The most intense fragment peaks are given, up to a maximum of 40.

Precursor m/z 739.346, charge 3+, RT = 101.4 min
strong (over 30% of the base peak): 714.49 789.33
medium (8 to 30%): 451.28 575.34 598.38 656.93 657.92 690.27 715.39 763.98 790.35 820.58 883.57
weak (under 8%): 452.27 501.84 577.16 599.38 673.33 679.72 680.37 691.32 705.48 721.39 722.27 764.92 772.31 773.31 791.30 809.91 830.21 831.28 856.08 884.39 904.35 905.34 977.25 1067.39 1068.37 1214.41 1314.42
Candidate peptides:
  NFDEALVDYFC(cam)DEFK(tmtpro), confident
Calculated mass: 2215.0104 Da | Share of listed intensity explained: 83% | Precursor neutral mass: 2215.016 Da | Residues the ladder does not order: N1-E4, C11-E13
Peak identities:
m/z 714.49: y8++
m/z 789.33: b7
m/z 763.98: y9++
m/z 451.28: y1
m/z 575.34: y6++
m/z 656.93: y7++
m/z 790.35: b7 isotope
m/z 598.38: y2
m/z 690.27: b6
m/z 883.57: b14++
m/z 820.58: y10++
m/z 772.31: b7-NH3
m/z 1067.39: b9
m/z 501.84: y5++
m/z 904.35: b8
m/z 856.08: y11++
m/z 691.32: b6 isotope
m/z 809.91: b13++
m/z 452.27: y1 isotope
m/z 599.38: y2 isotope
m/z 673.33: b6-NH3
m/z 577.16: b5
m/z 1214.41: b10
m/z 1068.37: b9 isotope
m/z 773.31: b7-NH3 isotope
m/z 905.34: b8 isotope

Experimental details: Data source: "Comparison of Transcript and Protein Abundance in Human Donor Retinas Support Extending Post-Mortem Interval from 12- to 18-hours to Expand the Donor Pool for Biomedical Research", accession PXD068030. Organism(s): Homo sapiens. Recorded for this sample: material: retina (macular punch inferior to fovea); mixed in multiplex: post-mortem interval 12 h and 18 h, 7 donors; fraction: high pH fraction 21% acetonitrile. Digestion enzyme: trypsin. Instrument: Orbitrap Eclipse; fragmentation: CID. MS2 resolution: low (0.5 m/z tolerance).